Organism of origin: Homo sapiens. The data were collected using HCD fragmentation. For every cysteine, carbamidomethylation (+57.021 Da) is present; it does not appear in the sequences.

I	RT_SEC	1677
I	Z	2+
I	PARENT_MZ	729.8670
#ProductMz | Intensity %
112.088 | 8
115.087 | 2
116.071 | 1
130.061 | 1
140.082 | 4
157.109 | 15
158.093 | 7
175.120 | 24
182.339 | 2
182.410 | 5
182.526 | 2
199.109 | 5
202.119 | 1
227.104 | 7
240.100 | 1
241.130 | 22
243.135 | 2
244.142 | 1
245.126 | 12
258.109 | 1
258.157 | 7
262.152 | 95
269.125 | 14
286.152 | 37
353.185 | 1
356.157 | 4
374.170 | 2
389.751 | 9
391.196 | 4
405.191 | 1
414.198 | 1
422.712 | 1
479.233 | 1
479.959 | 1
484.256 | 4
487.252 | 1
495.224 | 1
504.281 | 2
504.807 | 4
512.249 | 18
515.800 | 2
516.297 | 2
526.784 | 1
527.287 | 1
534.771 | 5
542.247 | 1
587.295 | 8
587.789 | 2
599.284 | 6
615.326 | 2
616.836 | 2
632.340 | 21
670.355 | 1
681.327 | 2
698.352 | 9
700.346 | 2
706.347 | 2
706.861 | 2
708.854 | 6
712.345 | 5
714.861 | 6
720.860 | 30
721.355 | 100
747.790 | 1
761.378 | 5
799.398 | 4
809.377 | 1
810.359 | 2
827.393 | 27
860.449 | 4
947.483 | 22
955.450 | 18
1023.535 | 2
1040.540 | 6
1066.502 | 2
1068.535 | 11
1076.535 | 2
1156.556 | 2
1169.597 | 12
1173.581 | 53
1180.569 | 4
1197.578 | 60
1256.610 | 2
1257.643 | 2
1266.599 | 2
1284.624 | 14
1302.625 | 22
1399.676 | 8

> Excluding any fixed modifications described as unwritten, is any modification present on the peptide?
No, nothing to report.

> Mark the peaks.
mz,ion
175.120,y1 +R
262.152,y2 +S
391.196,y3 +E
504.281,y4 +L
632.340,y5 +Q
761.378,y6 +E
860.449,y7 +V
947.483,y8 +S
1076.535,y9 +E
1173.581,y10 +P
587.295,y10++
1302.625,y11 +E
286.152,b2 +RE
512.249,b4 +PE
599.284,b5 +S
698.352,b6 +V
827.393,b7 +E
414.198,b7++
955.450,b8 +Q
1068.535,b9 +L
534.771,b9++
1197.578,b10 +E
1284.624,b11 +S
157.109,y1-H2O
158.093,y1-NH3
244.142,y2-H2O
245.126,y2-NH3
374.170,y3-NH3
487.252,y4-NH3
1156.556,y10-NH3
269.125,b2-NH3
495.224,b4-NH3
681.327,b6-NH3
809.377,b7-H2O
810.359,b7-NH3
405.191,b7-H2O++
1266.599,b11-H2O
258.157,a2
484.256,a4
670.355,a6
799.398,a7
1040.540,a9
1256.610,a11
720.860,precursor-H2O++
721.355,precursor-NH3++
199.109,int EP-CO
227.104,int EP
240.100,int EQ-H2O
243.135,int LE
258.109,int EQ
542.247,int PESVE
112.088,Imm-R-NH3

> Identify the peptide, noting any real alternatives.
1) REPESVEQLESR | 99%

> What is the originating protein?
Sorting nexin-8 (SNX8, Q9Y5X2), residues 364 to 375.